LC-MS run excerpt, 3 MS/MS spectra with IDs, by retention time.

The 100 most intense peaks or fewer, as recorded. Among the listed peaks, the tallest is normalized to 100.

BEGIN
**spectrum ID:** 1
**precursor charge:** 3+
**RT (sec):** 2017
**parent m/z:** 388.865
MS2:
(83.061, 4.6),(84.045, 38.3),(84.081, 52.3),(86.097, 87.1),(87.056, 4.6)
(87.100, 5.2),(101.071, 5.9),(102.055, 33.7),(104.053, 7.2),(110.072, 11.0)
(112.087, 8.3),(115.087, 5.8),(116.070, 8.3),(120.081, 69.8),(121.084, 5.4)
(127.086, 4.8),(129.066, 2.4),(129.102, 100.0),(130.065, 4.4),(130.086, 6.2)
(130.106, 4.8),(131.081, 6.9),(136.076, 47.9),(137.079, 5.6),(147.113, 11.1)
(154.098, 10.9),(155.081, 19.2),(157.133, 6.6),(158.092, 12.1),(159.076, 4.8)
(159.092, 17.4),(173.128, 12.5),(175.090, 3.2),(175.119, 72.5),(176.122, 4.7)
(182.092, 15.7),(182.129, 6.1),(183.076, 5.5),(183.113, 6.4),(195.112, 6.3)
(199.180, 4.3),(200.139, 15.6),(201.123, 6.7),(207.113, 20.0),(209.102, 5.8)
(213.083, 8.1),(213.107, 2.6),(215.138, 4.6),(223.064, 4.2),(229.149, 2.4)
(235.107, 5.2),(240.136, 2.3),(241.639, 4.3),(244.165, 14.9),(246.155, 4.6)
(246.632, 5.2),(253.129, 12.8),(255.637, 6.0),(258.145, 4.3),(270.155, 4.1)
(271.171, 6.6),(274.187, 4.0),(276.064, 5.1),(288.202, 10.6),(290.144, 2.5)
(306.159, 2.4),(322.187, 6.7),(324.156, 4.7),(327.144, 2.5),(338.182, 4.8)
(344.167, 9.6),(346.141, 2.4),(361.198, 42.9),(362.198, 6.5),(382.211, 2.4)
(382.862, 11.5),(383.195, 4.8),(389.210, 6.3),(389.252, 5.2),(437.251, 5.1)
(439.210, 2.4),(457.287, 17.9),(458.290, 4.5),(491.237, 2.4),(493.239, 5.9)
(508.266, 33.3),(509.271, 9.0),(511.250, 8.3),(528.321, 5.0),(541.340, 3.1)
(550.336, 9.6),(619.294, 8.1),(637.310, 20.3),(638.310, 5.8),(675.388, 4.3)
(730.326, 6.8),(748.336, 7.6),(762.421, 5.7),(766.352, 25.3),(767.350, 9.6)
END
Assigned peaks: y1 at 175.119 | y2 at 361.198 | y3 at 508.266 | y4 at 637.310 | y5 at 766.352 | y1-17 at 158.092 | y3-17 at 491.237 | y4-18 at 619.294 | y5-18 at 748.336 | y6-17(2+) at 439.210 | b2-18 at 182.092 | b2-17 at 183.076 | b3-18 at 253.129 | b4-17 at 382.211 | b5-17 at 511.250 | b5-18(2+) at 255.637 | a1 at 101.071 | p-18(3+) at 382.862 | Imm-E-18 at 84.045 | Imm-K-17 at 84.081 | Imm-E at 102.055 | Imm-R-17 at 112.087 | Imm-F at 120.081 | Imm-W at 159.092 | Imm-F+i at 121.084 | y1+i at 176.122 | y2+i at 362.198 | p-18(3+)+i at 383.195 | y3+i at 509.271 | y4+i at 638.310 | y5+i at 767.350
Ranked matches:
1. QAAKEEFWR - 99%

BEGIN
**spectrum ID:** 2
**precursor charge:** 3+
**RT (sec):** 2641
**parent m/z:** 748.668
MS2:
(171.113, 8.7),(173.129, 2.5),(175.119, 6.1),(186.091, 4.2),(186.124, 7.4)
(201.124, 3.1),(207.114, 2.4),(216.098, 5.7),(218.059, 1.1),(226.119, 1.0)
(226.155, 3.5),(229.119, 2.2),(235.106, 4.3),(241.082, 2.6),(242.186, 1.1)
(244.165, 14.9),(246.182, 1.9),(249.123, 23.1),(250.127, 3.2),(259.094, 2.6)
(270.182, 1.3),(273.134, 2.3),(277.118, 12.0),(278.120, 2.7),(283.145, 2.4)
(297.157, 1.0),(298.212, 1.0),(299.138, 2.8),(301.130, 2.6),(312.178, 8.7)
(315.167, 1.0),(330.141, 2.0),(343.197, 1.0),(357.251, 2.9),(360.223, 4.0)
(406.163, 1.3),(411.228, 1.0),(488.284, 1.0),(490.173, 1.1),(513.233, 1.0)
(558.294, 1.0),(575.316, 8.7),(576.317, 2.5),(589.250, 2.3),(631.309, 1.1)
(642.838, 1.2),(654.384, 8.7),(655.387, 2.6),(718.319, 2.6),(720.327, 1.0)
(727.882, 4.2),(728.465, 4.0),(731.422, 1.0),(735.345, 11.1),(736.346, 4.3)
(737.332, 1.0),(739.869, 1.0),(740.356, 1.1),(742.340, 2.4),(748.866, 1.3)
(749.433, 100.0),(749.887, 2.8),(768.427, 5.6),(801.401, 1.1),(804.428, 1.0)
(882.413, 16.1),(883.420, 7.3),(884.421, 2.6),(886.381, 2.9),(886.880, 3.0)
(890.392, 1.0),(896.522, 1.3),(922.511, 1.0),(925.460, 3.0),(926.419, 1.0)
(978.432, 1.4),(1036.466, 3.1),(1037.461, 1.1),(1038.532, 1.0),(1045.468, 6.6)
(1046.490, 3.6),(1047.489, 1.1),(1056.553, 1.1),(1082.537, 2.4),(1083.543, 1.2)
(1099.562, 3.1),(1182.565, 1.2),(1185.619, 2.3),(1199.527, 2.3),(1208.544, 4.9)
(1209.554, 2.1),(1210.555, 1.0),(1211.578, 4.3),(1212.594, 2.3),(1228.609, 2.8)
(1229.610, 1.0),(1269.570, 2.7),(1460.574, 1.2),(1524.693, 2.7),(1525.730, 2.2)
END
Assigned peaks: y2 at 246.182 | y3 at 360.223 | y4 at 488.284 | y5 at 575.316 | y6 at 735.345 | y7 at 882.413 | y8 at 1045.468 | y9 at 1208.544 | y12 at 1524.693 | b2 at 277.118 | b3 at 406.163 | b6 at 720.327 | b9 at 1036.466 | b10 at 1199.527 | y3-17 at 343.197 | y5-17 at 558.294 | y6-17 at 718.319 | b8-18 at 890.392 | a2 at 249.123 | internal EGK-18 at 297.157 | internal EGK at 315.167 | internal SQN at 330.141 | internal C[Carbamidomethyl]SQN at 490.173 | a2+i at 250.127 | b2+i at 278.120 | y5+i at 576.317 | y6+i at 736.346 | y7+i at 883.420 | y7+2i at 884.421 | b9+i at 1037.461 | y9+i at 1209.554 | y9+2i at 1210.555
Ranked matches:
1. FEEEGKSTQYYFC[Carbamidomethyl]SQNVK - 99%

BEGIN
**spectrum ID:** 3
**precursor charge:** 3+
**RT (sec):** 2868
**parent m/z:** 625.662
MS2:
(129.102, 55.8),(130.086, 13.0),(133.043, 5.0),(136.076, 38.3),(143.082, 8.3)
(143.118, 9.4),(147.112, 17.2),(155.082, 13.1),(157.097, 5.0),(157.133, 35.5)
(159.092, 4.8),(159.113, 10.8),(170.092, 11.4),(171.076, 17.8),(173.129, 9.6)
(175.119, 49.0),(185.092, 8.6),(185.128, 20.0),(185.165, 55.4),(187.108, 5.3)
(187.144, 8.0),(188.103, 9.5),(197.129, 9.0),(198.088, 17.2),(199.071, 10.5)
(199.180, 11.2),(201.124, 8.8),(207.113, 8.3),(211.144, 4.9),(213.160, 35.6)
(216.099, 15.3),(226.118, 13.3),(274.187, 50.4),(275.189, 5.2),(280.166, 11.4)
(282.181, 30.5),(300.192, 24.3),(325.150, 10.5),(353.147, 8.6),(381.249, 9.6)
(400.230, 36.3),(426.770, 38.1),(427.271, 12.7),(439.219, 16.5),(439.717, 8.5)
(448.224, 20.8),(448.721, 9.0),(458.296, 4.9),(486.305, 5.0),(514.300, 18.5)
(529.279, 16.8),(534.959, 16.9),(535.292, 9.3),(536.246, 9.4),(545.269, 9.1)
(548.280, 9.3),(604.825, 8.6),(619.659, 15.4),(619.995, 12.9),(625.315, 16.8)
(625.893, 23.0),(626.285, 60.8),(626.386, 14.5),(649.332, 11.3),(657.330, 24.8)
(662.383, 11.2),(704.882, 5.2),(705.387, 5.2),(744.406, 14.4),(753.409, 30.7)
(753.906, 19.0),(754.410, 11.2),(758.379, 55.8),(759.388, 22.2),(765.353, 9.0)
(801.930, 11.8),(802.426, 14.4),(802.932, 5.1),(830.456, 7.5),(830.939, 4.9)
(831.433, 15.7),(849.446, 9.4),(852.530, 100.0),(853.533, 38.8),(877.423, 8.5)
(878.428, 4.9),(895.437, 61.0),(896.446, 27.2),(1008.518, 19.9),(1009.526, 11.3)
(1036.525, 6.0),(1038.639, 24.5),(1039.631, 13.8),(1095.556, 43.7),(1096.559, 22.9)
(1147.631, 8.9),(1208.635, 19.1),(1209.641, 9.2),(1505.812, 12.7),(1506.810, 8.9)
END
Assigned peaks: y1 at 175.119 | y3 at 400.230 | y4 at 529.279 | y5 at 657.330 | y6 at 758.379 | y7 at 895.437 | y7(2+) at 448.224 | y8 at 1008.518 | y9 at 1095.556 | y9(2+) at 548.280 | y10 at 1208.635 | y10(2+) at 604.825 | y12(2+) at 704.882 | y13 at 1505.812 | y13(2+) at 753.409 | y14(2+) at 801.930 | y14(3+) at 534.959 | y15(2+) at 830.456 | b2 at 216.099 | y7-18 at 877.423 | y7-18(2+) at 439.219 | y13-18(2+) at 744.406 | b2-18 at 198.088 | b2-17 at 199.071 | b4-17 at 353.147 | b6-18 at 536.246 | b7-18 at 649.332 | b9-18 at 849.446 | a2 at 188.103 | p-18(3+) at 619.659 | y7-18(2+)+i at 439.717 | y7(2+)+i at 448.721 | y14(3+)+i at 535.292 | p-18(3+)+i at 619.995 | y12(2+)+i at 705.387 | y13(2+)+i at 753.906 | y13(2+)+2i at 754.410 | y6+i at 759.388 | y14(2+)+i at 802.426 | y14(2+)+2i at 802.932 | y7-18+i at 878.428 | y7+i at 896.446 | y8+i at 1009.526 | y9+i at 1096.559 | y10+i at 1209.641 | y13+i at 1506.810
Ranked matches:
1. QSGPPSLLSIHTQEPQR - 99%

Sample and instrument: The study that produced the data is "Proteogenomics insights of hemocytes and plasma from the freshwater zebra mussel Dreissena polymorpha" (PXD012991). The sample was prepared from Dreissena polymorpha. Protease for the digest: trypsin. Which instrument? Q Exactive.